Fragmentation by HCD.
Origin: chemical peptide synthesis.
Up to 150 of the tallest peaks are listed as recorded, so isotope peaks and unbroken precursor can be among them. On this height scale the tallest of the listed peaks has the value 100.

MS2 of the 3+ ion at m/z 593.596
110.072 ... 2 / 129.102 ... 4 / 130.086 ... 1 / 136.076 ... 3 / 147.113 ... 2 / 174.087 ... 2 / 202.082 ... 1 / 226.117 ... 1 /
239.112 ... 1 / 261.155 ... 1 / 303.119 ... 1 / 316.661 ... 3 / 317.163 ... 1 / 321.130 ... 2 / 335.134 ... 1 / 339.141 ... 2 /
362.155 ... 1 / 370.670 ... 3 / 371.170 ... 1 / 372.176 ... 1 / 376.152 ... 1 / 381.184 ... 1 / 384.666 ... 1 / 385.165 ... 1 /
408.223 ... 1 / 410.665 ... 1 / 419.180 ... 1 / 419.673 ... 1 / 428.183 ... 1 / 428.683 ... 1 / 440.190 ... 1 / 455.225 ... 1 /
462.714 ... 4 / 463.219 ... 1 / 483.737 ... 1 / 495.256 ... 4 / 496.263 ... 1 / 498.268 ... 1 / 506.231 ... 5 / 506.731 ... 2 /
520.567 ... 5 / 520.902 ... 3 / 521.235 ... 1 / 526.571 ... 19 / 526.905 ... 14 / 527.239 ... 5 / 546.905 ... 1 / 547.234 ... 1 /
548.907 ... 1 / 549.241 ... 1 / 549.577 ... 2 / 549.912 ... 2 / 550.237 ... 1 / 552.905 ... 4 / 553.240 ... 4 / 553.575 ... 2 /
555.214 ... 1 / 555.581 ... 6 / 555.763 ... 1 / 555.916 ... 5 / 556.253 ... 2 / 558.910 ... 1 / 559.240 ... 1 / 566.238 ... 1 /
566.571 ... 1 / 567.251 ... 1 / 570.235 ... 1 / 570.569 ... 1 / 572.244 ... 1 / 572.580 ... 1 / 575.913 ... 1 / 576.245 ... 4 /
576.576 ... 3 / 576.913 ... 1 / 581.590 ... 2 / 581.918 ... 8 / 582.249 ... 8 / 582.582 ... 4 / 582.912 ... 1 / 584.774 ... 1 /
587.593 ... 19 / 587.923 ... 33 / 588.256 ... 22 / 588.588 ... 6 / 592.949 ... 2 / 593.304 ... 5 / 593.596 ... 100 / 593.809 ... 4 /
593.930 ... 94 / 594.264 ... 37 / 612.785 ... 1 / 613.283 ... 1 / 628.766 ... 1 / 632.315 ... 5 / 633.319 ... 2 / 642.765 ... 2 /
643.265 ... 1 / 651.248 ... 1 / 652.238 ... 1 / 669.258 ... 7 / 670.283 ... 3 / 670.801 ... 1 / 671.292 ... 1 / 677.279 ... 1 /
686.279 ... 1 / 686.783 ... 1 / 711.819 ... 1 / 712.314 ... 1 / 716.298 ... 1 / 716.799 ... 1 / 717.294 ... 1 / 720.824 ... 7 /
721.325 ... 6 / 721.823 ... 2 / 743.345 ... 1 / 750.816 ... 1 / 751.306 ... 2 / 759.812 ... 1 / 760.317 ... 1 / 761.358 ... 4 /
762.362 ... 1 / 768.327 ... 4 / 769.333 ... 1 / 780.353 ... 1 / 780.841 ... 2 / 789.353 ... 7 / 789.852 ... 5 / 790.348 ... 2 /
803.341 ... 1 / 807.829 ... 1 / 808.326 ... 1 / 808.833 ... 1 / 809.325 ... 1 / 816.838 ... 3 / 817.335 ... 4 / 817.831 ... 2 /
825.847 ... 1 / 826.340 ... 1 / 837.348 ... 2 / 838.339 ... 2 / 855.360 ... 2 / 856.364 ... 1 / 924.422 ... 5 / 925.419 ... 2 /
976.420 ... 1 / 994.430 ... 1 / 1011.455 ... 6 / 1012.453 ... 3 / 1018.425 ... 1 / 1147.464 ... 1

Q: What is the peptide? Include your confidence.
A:
#1 NSHTDNVSYEHSFNK (confidence 99%)

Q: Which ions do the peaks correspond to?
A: y1+ (147.113), y2+ (261.155), y3+ (408.223), y4+ (495.256), y5+ (632.315), y5++ (316.661), y6+ (761.358), y6++ (381.184), y7+ (924.422), y7++ (462.714), y8+ (1011.455), y8++ (506.231), y9++ (555.763), y10++ (612.785), y12++ (720.824), y13++ (789.353), y13+++ (526.571), y14+++ (555.581), b2+ (202.082), b3+ (339.141), b4+ (440.190), b5+ (555.214), b6+ (669.258), b6++ (335.134), b7+ (768.327), b7++ (384.666), b8+ (855.360), b8++ (428.183), b9+ (1018.425), b10+ (1147.464), b11++ (642.765), b12++ (686.279), b13++ (759.812), b14++ (816.838), y1-H2O+ (129.102), y1-NH3+ (130.086), y6-H2O+ (743.345), y6-H2O++ (372.176), y8-NH3+ (994.430), y12-H2O++ (711.819), y13-H2O++ (780.353), y13-NH3++ (780.841), b3-H2O+ (321.130), b6-H2O+ (651.248), b6-NH3+ (652.238), b7-NH3+ (751.306), b7-NH3++ (376.152), b8-H2O+ (837.348), b8-NH3+ (838.339), b8-H2O++ (419.180), b8-NH3++ (419.673), b12-H2O++ (677.279), b13-H2O++ (750.816), b14-H2O++ (807.829), b14-NH3++ (808.326), a2+ (174.087), parent-H2O+++ (587.593), parent-NH3+++ (587.923), parent+++ (593.596), internal-HT (239.112), imm H (110.072), imm Y (136.076), y5++ M+1 (317.163), b7++ M+1 (385.165), b8++ M+1 (428.683), y7++ M+1 (463.219), y4+ M+1 (496.263), y8++ M+1 (506.731), y13+++ M+1 (526.905), y13+++ M+2 (527.239), y14+++ M+1 (555.916), y14+++ M+2 (556.253), parent-NH3+++ M+1 (588.256), parent-NH3+++ M+2 (588.588), parent+++ M+1 (593.930), parent+++ M+2 (594.264), y10++ M+1 (613.283), y5+ M+1 (633.319), b11++ M+1 (643.265), b12++ M+1 (686.783), y12-H2O++ M+1 (712.314), y12++ M+1 (721.325), y12++ M+2 (721.823), b13++ M+1 (760.317), y6+ M+1 (762.362), b7+ M+1 (769.333), y13++ M+1 (789.852), y13++ M+2 (790.348), b14-NH3++ M+1 (808.833), b14++ M+1 (817.335), b14++ M+2 (817.831), b8+ M+1 (856.364), y7+ M+1 (925.419), y8+ M+1 (1012.453)